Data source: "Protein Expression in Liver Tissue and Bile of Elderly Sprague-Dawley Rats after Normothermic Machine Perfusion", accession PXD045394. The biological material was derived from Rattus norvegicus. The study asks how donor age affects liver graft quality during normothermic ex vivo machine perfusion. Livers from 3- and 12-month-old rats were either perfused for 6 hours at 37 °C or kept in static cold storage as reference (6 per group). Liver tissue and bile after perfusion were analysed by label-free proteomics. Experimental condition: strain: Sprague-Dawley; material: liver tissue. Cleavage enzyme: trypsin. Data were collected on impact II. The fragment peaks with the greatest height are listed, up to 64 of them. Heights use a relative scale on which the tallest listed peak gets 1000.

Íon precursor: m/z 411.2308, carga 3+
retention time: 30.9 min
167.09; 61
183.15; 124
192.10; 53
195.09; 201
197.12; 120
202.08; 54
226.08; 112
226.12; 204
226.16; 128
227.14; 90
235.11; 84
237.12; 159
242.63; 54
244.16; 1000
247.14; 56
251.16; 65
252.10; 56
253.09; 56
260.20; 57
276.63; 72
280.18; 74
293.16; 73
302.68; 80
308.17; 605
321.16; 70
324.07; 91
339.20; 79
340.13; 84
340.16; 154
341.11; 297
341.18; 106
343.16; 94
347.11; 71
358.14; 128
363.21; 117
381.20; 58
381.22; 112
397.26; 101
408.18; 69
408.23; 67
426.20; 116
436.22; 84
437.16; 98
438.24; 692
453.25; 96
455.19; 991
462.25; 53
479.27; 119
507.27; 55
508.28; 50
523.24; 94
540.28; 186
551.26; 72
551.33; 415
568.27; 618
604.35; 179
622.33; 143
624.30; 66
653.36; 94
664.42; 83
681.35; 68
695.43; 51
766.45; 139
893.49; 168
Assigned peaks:
mz,ion
183.15,a2
226.16,y2-18
227.14,y2-17
244.16,y2
308.17,internal-LGH
339.20,b3
340.16,internal-PQN
358.14,internal-QND
363.21,y3-18
381.22,y3
436.22,b4-17
438.24,y4
453.25,b4
455.19,internal-PQND
551.26,b5-17
551.33,y5
568.27,b5
664.42,y6
681.35,b6
893.49,y8
Peptide: LPQNDLLGHPK
Confidence: 45%
Other possibilities: LPQNDILGHPK (45%); IPQNDLLGHPK (5%)
Leucine and isoleucine cannot be told apart here.
Neutral mass: 1230.671 Da